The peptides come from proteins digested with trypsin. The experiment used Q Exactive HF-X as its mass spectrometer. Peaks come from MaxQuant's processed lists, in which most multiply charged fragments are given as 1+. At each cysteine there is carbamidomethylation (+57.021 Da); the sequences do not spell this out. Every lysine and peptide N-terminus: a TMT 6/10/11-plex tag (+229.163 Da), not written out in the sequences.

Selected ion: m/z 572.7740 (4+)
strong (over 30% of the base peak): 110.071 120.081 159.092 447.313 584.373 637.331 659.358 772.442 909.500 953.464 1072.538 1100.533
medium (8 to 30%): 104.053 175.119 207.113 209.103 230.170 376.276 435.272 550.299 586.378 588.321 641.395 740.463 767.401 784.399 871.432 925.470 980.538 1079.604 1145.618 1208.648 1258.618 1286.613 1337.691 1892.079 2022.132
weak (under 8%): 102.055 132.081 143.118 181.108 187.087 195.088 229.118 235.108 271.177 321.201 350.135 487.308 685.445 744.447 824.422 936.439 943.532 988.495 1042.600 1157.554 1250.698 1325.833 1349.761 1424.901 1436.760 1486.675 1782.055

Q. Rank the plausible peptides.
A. RHEDGEFWMSFSDFLR (confidence 99%)

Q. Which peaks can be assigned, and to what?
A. 102.055 E immonium; 104.053 M immonium; 110.071 H immonium; 120.081 F immonium; 159.092 W immonium; 175.119 y1; 207.113 internal-SF-CO; 230.170 whole tag; 235.108 internal-SF; 271.177 y2-NH3; 350.135 internal-FSD; 435.272 y3; 550.299 y4; 637.331 y5; 767.401 b4; 784.399 y6; 824.422 b5; 871.432 y7; 925.470 a6; 936.439 b6-NH3; 953.464 b6; 1072.538 a7; 1100.533 b7; 1258.618 a8; 1286.613 b8; 1486.675 b10-H2O

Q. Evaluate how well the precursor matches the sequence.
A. Error -0.6 ppm vs. calculated m/z 572.7744.

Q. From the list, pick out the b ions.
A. b4, b5, b6, b7 and b8.